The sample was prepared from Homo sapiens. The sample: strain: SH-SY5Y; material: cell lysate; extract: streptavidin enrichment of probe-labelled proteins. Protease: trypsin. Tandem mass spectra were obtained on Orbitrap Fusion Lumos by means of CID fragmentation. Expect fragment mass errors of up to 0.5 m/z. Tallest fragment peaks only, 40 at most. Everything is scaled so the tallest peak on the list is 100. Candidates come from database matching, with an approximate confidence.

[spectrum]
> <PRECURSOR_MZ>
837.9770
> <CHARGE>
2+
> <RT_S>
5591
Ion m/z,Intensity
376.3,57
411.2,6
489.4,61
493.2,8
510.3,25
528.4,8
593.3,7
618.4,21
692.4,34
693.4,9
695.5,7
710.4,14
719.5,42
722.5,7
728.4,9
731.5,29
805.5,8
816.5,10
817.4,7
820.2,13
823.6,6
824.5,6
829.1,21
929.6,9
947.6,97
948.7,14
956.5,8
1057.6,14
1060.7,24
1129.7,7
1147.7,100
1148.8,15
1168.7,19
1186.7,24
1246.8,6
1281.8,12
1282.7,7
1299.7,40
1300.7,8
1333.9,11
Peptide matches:
- NVQSVSIIDTELK[TMT6plex] - 0.99
Mass error: -0.5 ppm
Share of listed intensity explained: 88%
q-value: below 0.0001
Species: Homo sapiens
Order taken from the database: N1-V2, I8-D9
Ion assignments: y8 1147.7, y6 947.6, y2 489.4, y1 376.3, y4 719.5, b12 1299.7, y11^2 731.5, b5-18 510.3, y7 1060.7, b11 1186.7, y3 618.4, prec-18^2 829.1, b11-18 1168.7, y8 M+1 1148.8, y6 M+1 948.7, b10 1057.6, b7-18 710.4, b12-18 1281.8, y10 1333.9, y5-18 816.5, b7 728.4, y6-18 929.6, b12 M+1 1300.7, b5 528.4, b9 956.5, y8-18 1129.7, y11-18^2 722.5, b8-17 824.5, y9 1246.8, b4-18 411.2, b8-18 823.6